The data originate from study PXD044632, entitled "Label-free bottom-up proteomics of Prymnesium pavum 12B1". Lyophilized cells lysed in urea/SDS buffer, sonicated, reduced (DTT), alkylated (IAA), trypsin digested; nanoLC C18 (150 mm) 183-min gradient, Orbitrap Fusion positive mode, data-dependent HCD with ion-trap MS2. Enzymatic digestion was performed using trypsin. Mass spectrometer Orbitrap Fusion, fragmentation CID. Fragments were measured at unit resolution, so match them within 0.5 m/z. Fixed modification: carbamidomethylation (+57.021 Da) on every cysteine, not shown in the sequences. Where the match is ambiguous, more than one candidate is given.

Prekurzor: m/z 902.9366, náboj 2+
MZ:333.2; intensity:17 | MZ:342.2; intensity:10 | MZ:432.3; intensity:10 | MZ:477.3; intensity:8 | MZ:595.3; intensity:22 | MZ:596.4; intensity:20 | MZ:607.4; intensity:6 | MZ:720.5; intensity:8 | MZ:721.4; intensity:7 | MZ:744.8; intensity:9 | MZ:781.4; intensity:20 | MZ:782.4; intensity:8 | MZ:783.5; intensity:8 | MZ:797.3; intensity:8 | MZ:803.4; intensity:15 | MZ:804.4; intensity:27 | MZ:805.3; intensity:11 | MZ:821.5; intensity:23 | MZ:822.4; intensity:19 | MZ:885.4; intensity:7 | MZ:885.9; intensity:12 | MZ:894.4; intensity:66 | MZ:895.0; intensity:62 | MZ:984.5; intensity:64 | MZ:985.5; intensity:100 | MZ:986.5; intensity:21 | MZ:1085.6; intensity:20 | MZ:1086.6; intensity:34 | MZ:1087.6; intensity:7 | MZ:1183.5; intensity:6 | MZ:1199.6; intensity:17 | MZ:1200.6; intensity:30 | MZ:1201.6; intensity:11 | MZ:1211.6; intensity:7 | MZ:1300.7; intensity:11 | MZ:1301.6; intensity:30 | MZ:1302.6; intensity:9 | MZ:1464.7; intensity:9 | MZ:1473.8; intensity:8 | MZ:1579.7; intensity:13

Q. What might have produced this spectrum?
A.
1. ILDYTNTPYEYVSAR 99%

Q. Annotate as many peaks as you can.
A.
333.2  y(3)
432.3  y(4)
595.3  y(5)
984.5  y(8)
1085.6  y(9)
1199.6  y(10)
1300.7  y(11)
342.2  b(3)
720.5  b(6)
821.5  b(7)
803.4  b(7)-H2O
804.4  b(7)-NH3
477.3  a(4)
894.4  parent-H2O(2+)
805.3  b(7)-NH3 M+1

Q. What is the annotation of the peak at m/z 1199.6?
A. The identity of the m/z 1199.6 peak is y(10): the last 10 residues (NTPYEYVSAR), charge 1+.

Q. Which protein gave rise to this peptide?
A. GST N-terminal domain-containing protein (AB1Y20_001968, A0AB34J7R3), residues 20 to 34.